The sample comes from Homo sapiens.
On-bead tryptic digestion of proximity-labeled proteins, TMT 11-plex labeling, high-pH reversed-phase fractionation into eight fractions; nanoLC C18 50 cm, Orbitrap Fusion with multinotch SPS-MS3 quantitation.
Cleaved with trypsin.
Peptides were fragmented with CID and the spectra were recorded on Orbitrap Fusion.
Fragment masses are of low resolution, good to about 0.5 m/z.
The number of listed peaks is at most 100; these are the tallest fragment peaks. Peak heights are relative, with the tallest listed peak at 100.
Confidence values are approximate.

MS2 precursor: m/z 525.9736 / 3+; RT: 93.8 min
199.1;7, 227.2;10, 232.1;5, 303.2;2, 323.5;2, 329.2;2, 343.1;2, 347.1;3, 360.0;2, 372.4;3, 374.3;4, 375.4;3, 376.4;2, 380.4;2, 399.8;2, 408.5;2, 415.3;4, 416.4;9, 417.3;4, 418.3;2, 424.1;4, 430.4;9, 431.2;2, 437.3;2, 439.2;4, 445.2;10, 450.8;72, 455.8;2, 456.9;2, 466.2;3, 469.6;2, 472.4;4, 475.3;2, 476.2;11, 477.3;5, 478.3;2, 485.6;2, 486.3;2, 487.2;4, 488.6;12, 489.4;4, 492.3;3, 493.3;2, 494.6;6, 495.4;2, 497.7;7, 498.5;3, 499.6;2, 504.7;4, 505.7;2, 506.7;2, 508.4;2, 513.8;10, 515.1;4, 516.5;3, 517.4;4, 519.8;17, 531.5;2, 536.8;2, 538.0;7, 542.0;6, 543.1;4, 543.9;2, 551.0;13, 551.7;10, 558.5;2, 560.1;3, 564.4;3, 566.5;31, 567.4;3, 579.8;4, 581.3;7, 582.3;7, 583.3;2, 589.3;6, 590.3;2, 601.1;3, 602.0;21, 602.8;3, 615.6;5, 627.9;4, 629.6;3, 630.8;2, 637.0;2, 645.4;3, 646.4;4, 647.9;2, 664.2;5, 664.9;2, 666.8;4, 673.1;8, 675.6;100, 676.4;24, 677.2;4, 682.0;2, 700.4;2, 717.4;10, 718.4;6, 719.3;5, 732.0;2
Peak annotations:
y(2): 232.1
y(4): 476.2
y(5): 589.3
y(6): 717.4
y(8)(2+): 566.5
y(9)(2+): 602.0
y(10)(2+): 675.6
y(10)(3+): 450.8
y(11)(3+): 488.6
b(2): 227.2
b(3): 374.3
b(4): 445.2
b(6)(2+): 430.4
b(8)(2+): 551.0
b(10)(2+): 673.1
y(4) 13C: 477.3
y(5) 13C: 590.3
y(6) 13C: 718.4
Match: LIFAGK(tmt)QLEDGR
Posterior probability: 0.99
Modifications: a TMT 6/10/11-plex tag on K6
Elemental formula: C68[13C]4H119N18[15N]O20
Error: +0.4 ppm
Matched intensity: 52%
Residues the ladder does not order: G5-K6, E9-D10, G11-R12